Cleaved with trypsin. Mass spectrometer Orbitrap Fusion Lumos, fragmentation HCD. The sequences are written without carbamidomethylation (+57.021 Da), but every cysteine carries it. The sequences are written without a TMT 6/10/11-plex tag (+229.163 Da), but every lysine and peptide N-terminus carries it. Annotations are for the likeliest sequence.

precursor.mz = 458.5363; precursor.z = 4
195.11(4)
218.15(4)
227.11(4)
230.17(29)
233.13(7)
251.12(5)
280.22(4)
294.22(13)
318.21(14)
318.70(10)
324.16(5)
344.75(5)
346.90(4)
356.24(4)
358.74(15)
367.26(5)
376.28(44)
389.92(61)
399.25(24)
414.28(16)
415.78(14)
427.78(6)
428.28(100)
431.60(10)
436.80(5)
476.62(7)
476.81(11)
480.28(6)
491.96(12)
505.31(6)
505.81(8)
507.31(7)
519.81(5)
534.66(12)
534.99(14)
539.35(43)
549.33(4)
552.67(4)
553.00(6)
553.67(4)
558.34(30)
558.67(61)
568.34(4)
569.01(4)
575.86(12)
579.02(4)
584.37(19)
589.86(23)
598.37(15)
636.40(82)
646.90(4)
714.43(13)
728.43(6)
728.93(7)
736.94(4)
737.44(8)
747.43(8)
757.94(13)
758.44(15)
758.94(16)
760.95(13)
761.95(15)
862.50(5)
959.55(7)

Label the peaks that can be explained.
195.11: internal PP
227.11: internal PE
230.17: intact tag
294.22: b1(2+)
318.70: y3(2+)
324.16: internal PPE
356.24: b5(3+)
358.74: b2(2+)
376.28: y1
399.25: b6(3+)
428.28: b3-NH3(2+)
431.60: b7(3+)
436.80: b3(2+)
476.81: b4-NH3(2+)
480.28: y6(2+)
539.35: y2
549.33: y7-H2O(2+)
589.86: b6-NH3(2+)
598.37: b6(2+)
636.40: y3
646.90: b7(2+)
728.43: b8(2+)
728.93: b8(2+) isotope
747.43: y4-H2O
862.50: y5
959.55: y6

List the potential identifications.
KERPPEPYK
Match probability: 0.99

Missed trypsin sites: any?
1 skipped, after K1.

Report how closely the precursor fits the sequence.
The calculated m/z equals 458.5316; accordingly, the error equals +10.3 ppm.

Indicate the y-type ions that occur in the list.
y1, y2, y3, y5 and y6.